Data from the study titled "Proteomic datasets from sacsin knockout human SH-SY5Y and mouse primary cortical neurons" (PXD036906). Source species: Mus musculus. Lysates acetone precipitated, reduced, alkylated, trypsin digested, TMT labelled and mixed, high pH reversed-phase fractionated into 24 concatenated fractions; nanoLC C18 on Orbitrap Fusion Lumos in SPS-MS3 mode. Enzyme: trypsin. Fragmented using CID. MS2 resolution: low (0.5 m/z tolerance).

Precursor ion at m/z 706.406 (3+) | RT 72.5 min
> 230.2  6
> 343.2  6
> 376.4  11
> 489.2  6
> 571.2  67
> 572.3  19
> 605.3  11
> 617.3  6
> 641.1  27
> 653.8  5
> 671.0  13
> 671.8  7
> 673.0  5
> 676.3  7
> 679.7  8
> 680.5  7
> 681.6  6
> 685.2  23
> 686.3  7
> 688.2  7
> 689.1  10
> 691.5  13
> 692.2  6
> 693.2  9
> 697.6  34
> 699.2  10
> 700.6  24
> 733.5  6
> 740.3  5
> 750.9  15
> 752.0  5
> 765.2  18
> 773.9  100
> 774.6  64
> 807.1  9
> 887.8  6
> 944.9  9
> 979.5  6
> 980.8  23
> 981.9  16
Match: [TMT6plex]-LIDEREC[Carbamidomethyl]LLEQIK[TMT6plex]
P(correct): 0.99
Modifications: a TMT 6/10/11-plex tag on the N-terminus, carbamidomethylation on C7 and a TMT 6/10/11-plex tag on K13; Formula: C87[13C]8H163N21[15N]2O28S; Calculated mass: 2116.1968 Da; Backbone bonds with an ion: 5 of 12; Observed mass: 2116.196 Da; Stretches of unproven order: I2-D3, E4-E10
Interpreted peaks: y1 376.4; y2 489.2; y3 617.3; y10^2 773.9; b1 343.2; b3 571.2; b10^2 750.9; y10-H2O^2 765.2; b3+i 572.3